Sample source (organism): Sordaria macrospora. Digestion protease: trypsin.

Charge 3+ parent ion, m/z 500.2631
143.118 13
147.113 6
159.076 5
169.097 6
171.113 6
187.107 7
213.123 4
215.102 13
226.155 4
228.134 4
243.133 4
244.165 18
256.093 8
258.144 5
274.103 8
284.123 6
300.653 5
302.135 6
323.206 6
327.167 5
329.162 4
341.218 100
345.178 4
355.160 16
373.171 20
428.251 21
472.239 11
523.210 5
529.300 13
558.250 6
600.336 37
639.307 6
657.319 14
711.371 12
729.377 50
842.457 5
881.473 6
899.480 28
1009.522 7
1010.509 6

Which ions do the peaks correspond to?
| m/z | ion |
|---|---|
| 147.113 | y1 |
| 244.165 | y2 |
| 341.218 | y3 |
| 171.113 | y3++ |
| 428.251 | y4 |
| 529.300 | y5 |
| 600.336 | y6 |
| 729.377 | y7 |
| 842.457 | y8 |
| 899.480 | y9 |
| 215.102 | b2 |
| 302.135 | b3 |
| 373.171 | b4 |
| 472.239 | b5 |
| 657.319 | b7 |
| 226.155 | y2-H2O |
| 323.206 | y3-H2O |
| 711.371 | y7-H2O |
| 881.473 | y9-H2O |
| 1009.522 | y10-H2O |
| 1010.509 | y10-NH3 |
| 284.123 | b3-H2O |
| 355.160 | b4-H2O |
| 639.307 | b7-H2O |
| 187.107 | a2 |
| 345.178 | a4 |
| 159.076 | internal SA |
| 228.134 | internal VQ |
| 243.133 | internal LE |
| 256.093 | internal DSA-H2O |
| 258.144 | internal SAV |
| 274.103 | internal DSA |

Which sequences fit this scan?
VDSAVQGLEATSPPK
Assignment confidence: 0.99

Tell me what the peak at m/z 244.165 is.
The peak at m/z 244.165 is assigned to y2, which represents the last 2 residues (PK), charge 1+.

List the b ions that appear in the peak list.
b2, b3, b4, b5 and b7.